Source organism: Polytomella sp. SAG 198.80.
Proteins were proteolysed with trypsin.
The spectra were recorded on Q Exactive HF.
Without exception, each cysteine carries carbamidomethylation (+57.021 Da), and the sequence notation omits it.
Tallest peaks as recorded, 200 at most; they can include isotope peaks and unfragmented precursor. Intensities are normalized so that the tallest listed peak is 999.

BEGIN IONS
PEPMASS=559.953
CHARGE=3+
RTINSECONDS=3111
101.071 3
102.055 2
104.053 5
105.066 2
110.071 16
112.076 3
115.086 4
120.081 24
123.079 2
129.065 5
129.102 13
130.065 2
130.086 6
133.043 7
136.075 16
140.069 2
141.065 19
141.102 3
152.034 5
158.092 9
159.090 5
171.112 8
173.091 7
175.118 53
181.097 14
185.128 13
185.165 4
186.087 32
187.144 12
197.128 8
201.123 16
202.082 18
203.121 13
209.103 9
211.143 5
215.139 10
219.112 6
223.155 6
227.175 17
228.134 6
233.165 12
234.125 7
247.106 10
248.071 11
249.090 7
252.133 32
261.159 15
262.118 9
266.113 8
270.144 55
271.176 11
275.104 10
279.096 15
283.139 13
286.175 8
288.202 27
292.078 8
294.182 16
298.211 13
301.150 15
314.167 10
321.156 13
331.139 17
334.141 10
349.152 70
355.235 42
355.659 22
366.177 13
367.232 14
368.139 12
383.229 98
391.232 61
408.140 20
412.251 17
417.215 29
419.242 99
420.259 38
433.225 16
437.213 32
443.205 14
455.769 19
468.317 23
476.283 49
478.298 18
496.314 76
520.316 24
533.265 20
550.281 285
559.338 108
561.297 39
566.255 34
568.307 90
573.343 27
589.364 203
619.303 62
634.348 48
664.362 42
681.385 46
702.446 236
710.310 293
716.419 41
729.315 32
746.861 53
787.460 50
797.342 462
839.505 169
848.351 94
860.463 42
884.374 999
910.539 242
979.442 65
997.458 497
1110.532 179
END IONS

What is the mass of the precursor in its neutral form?
1676.837 Da, i.e. (m/z − 1.00728) × 3.

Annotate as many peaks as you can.
175.118 is y1, 288.202 is y2, 419.242 is y3, 550.281 is y4, 710.310 is y5, 355.659 is y5(2+), 797.342 is y6, 884.374 is y7, 997.458 is y8, 1110.532 is y9, 186.087 is b2, 283.139 is b3, 568.307 is b6, 681.385 is b7, 271.176 is y2-NH3, 979.442 is y8-H2O, 266.113 is b3-NH3, 366.177 is b4-H2O, 437.213 is b5-H2O, 664.362 is b7-NH3, 158.092 is a2, 173.091 is int(TA), 185.128 is int(AL), 201.123 is int(LS), 227.175 is int(LL), 252.133 is int(PTA-H2O), 270.144 is int(PTA), 286.175 is int(TAL), 292.078 is int(CM), 298.211 is int(ALL), 383.229 is int(PTAL), 496.314 is int(PTALL), 104.053 is immonium M, 133.043 is immonium C(cam)

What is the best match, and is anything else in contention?
1) ANPTALLLSSCMMLR	very high, 99%

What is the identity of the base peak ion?
The peak at m/z 884.374 is y7: the last 7 residues (SSCMMLR), charge 1+.

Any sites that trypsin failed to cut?
Missed cleavages: none.

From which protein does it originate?
Isopropylmalate dehydrogenase-like domain-containing protein (PPAR00522_LOCUS17778, A0A7S0VFD1, Polytomella parva), residues 299 to 313.